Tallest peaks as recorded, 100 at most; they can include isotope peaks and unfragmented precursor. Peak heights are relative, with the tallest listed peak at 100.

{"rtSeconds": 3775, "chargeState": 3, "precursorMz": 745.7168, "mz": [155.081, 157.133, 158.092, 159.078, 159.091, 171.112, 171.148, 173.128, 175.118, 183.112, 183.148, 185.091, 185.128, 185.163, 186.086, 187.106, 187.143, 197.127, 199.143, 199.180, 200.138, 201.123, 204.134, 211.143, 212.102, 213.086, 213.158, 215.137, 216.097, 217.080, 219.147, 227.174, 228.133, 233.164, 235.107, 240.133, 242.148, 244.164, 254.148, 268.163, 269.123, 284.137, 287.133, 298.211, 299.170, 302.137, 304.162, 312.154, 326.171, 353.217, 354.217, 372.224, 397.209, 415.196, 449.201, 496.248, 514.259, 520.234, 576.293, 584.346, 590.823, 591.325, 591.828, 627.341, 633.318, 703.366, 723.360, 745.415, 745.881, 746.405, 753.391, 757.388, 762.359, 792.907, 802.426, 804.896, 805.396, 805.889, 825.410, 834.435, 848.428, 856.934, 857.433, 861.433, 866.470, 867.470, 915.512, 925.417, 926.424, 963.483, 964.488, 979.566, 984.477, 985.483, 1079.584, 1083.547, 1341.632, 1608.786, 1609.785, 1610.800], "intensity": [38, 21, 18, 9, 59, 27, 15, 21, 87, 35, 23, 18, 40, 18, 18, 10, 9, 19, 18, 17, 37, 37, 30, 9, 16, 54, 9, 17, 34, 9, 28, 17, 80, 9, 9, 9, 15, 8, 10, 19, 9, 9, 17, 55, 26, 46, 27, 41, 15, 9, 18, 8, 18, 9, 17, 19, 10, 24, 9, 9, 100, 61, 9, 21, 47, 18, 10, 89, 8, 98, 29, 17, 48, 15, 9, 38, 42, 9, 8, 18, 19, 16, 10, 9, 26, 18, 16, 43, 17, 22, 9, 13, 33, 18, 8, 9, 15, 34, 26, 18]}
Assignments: b1 = 171.112 | y2-NH3 = 187.106 | a2 = 200.138 | y2 = 204.134 | b2 = 228.133 | int(IPG) = 268.163 | int(ATN-H2O) = 269.123 | int(ATN) = 287.133 | b3 = 299.170 | y3-NH3 = 302.137 | int(PGIE) = 397.209 | b5-H2O = 496.248 | b5 = 514.259 | int(FKED) = 520.234 | y5 = 576.293 | b6 = 627.341 | y6 = 723.360 | y14++ = 804.896 | y14++ isotope = 805.396 | y15++ = 861.433 | y8 = 984.477 | y8 isotope = 985.483 | y9 = 1083.547 | y11 = 1341.632 | y14 = 1608.786 | y14 isotope = 1609.785 | y14 2nd isotope = 1610.800
Peptide candidates:
#1 (+57.02)-LGATNIPGIEEVNFFKEDGK, 85%
Monoisotopic mass: 2234.1219 Da
Mass error: +3.0 ppm
Bond coverage: 11 of 19
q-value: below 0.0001
Protein's organism: Phaeodactylum tricornutum
Precursor neutral mass: 2234.129 Da

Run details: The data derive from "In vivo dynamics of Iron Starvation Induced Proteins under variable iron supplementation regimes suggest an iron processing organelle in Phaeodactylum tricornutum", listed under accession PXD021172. The biological source of the sample is Phaeodactylum tricornutum. Conditions of this sample: material: cells. The digestion used trypsin. Instrument for these spectra: Q Exactive Plus.